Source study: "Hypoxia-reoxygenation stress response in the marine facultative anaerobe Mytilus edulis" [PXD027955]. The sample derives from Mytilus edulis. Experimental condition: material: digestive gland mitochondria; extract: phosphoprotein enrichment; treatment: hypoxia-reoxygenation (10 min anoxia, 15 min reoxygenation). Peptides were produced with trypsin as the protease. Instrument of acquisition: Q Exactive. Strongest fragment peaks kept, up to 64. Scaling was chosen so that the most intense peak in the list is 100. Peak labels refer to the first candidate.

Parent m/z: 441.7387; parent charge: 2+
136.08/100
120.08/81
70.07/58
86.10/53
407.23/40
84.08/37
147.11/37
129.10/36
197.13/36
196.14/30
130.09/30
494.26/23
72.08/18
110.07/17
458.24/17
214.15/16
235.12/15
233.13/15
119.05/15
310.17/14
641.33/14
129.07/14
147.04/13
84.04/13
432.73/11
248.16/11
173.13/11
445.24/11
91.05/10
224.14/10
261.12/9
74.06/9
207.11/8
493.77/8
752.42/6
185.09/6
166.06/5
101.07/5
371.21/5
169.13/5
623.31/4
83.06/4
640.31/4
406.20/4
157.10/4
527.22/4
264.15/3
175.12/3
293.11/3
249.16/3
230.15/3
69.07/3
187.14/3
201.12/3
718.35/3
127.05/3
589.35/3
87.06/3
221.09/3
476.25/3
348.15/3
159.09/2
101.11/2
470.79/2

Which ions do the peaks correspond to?
147.11	y1 +K
310.17	y2 +Y
407.23	y3 +P
494.26	y4 +S
641.33	y5 +F
476.25	b4
129.10	y1-H2O
130.09	y1-NH3
623.31	y5-H2O
224.14	b2-H2O
371.21	b3-H2O
458.24	b4-H2O
718.35	b6-H2O
101.07	a1
214.15	a2
432.73	parent-H2O^2
157.10	int SP-CO
185.09	int SP
233.13	int PY-CO
261.12	int PY
348.15	int SPY
445.24	int IFSP
70.07	imm. P
84.04	imm. Q-NH3
84.08	imm. K-NH3
86.10	imm. L/I
101.11	imm. K
120.08	imm. F
136.08	imm. Y

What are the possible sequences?
QIFSPYK (prob. 99%)